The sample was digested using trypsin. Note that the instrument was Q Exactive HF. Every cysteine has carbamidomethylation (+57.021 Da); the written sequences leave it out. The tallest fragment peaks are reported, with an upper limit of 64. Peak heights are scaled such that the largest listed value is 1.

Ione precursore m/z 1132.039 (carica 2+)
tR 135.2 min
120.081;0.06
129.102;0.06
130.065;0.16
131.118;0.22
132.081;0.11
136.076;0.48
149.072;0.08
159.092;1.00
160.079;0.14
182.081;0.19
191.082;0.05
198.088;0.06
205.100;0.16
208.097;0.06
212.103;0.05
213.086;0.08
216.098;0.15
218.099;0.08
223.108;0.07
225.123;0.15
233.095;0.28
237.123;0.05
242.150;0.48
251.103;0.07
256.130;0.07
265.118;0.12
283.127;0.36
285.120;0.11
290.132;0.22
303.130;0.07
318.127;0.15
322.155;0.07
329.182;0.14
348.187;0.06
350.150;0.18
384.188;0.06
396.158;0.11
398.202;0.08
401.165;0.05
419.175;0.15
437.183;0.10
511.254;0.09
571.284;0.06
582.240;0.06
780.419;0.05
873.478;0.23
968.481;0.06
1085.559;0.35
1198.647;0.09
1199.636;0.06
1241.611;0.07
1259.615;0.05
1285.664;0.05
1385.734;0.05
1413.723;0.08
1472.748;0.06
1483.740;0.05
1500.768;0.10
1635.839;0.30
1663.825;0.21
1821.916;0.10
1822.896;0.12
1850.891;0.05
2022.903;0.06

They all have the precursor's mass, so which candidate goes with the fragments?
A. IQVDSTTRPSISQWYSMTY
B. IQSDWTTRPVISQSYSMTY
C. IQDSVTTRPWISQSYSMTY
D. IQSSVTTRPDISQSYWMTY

D - IQSSVTTRPDISQSYWMTY.

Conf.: 99%
Fragment annotation: 136.076 = Y immonium; 159.092 = W immonium; 182.081 = y1; 198.088 = internal QS-H2O; 205.100 = internal MT-CO; 213.086 = internal PD; 216.098 = internal QS; 223.108 = internal SY-CO; 225.123 = b2-NH3; 233.095 = internal MT; 242.150 = b2; 251.103 = internal SY; 265.118 = y2-H2O; 283.127 = y2; 285.120 = internal QSS-H2O; 290.132 = internal WM-CO; 303.130 = internal QSS; 318.127 = internal WM; 322.155 = internal YW-CO; 329.182 = b3; 350.150 = internal YW; 396.158 = y3-H2O; 398.202 = b4-H2O; 401.165 = internal WMT-H2O; 419.175 = internal WMT; 437.183 = internal SYW; 582.240 = y4-H2O; 873.478 = b8; 1085.559 = b10; 1198.647 = b11; 1285.664 = b12; 1385.734 = a13; 1413.723 = b13; 1483.740 = b14-NH3; 1500.768 = b14; 1635.839 = a15; 1663.825 = b15